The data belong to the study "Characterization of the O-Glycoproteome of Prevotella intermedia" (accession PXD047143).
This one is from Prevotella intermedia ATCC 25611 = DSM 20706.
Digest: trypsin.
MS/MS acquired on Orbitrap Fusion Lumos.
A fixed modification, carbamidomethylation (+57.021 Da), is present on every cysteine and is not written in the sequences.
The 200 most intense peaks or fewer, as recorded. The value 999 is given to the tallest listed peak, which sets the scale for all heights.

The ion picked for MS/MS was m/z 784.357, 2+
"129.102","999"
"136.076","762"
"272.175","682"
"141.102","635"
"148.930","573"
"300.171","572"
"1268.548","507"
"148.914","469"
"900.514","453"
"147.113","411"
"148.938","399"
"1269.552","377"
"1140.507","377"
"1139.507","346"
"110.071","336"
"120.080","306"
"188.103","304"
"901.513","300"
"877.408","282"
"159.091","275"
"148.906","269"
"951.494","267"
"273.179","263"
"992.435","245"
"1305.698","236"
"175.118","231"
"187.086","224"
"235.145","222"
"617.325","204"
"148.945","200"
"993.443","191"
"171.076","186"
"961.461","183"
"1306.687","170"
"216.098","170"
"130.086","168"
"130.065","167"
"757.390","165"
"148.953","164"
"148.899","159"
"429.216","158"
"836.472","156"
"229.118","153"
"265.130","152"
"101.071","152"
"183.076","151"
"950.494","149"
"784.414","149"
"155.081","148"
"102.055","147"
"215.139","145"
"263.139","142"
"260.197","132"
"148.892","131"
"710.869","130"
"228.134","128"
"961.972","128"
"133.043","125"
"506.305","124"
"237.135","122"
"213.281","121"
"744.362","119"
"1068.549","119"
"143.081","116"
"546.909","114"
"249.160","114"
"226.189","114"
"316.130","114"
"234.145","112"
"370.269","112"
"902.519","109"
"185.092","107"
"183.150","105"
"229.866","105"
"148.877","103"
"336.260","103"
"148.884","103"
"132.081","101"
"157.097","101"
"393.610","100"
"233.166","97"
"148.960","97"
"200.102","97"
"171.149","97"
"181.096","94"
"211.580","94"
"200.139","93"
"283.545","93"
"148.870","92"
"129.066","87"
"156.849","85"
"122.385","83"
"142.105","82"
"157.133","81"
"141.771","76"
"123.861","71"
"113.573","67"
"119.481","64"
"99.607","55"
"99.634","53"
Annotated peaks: 129.10 is y1-18 | 272.18 is a2 | 300.17 is b2 | 1268.55 is y10 | 147.11 is y1 | 1269.55 is y10 M+1 | 1140.51 is y9 M+1 | 1139.51 is y9 | 120.08 is imm F | 877.41 is y7 | 159.09 is imm W | 273.18 is a2 M+1 | 992.44 is y8 | 617.33 is y5 | 993.44 is y8 M+1 | 130.09 is y1-17 | 429.22 is b3 | 102.06 is imm E | 260.20 is y2
Top candidate: LWEFDMENENIK, probability 0.99
Mods: none
Matched intensity: 33%
Bonds covered: 7 of 11
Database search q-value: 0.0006
Precursor neutral mass: 1566.699 Da
Order not fixed by the main ion series: L1-W2, M6-E7, N8-N10